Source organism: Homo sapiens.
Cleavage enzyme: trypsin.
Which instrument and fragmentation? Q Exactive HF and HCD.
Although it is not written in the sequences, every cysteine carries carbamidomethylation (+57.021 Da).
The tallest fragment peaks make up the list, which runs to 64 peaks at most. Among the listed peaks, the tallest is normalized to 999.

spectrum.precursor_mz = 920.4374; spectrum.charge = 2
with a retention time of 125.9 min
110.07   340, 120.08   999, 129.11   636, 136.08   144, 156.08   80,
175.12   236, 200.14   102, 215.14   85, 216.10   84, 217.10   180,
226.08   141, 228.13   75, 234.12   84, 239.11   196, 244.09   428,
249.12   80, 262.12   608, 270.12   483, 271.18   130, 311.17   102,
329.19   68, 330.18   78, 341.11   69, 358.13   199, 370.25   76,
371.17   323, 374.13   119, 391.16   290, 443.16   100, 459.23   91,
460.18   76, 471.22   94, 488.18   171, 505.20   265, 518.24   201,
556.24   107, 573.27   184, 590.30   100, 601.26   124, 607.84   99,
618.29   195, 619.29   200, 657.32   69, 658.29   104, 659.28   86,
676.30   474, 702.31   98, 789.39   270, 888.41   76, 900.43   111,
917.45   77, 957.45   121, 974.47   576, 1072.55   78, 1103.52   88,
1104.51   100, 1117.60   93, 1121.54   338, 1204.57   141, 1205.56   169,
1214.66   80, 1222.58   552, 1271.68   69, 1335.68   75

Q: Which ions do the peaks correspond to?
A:
ion	m/z
y2 +HN	270.12
y3 +T	371.17
y4 +F	518.24
y5 +T	619.29
y6 +G	676.30
y7 +L	789.39
y8 +Q	917.45
y8^2	459.23
y9 +G	974.47
y10 +F	1121.54
y11 +T	1222.58
b2 +FN	262.12
b3 +E	391.16
b4 +N	505.20
b5 +I	618.29
y6-H2O	658.29
y6-NH3	659.28
y8-NH3	900.43
y10-H2O	1103.52
y10-NH3	1104.51
y11-NH3	1205.56
b3-NH3	374.13
b4-NH3	488.18
b5-NH3	601.26
b6-NH3	702.31
b11-NH3	1204.57
a2	234.12
a5	590.30
int NI-CO	200.14
int IT	215.14
int NE-CO	216.10
int NE-H2O	226.08
int NI	228.13
int TH	239.11
int NE	244.09
int TF	249.12
int NEN	358.13
int NENI	471.22
immonium H	110.07
immonium F	120.08

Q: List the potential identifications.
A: FNENITFGQLGTFTHN
Chance of being right: 99%

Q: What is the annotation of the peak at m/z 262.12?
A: The m/z 262.12 peak is b2, meaning the first 2 residues (FN), charge 1+.